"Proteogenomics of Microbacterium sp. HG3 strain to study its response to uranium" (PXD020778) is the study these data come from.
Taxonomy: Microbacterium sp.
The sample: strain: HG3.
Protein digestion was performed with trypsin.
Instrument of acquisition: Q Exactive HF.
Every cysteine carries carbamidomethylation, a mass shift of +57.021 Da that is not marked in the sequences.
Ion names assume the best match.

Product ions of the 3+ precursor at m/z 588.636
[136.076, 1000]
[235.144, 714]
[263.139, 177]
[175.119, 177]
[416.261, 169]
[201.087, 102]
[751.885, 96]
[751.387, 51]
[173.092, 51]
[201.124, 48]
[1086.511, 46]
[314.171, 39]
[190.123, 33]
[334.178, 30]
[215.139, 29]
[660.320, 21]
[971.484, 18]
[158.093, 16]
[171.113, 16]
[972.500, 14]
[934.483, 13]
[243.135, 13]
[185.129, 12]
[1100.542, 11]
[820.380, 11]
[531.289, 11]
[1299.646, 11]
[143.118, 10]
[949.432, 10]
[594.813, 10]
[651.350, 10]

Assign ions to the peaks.
y(1) 175.119, y(4) 416.261, y(5) 531.289, y(11)^2+ 594.813, y(12)^2+ 651.350, y(14)^2+ 751.387, b(2) 263.139, b(3) 334.178, y(1)-NH3 158.093, y(9)-NH3 971.484, y(10)-NH3 1100.542, a(2) 235.144, internal VA-CO 143.118, internal VA 171.113, internal AT 173.092, internal LA 185.129, internal AE 201.087, internal EL-CO 215.139, internal EL 243.135, internal AEL 314.171, imm(Y) 136.076

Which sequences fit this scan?
YVAELAEATREDGAIR (very high, 99%)

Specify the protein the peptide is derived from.
MoxR-like ATPase (MLI01_16150, A0A4Y4B8H6, Microbacterium maritypicum), residues 231 to 246 (shared; other genes: 1).

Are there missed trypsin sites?
No cut occurred after R10, so the count is 1.

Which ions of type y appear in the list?
y1, y4, y5, y11, y12 and y14.

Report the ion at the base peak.
The annotation at m/z 136.076 is imm(Y), which stands for the immonium ion of tyrosine.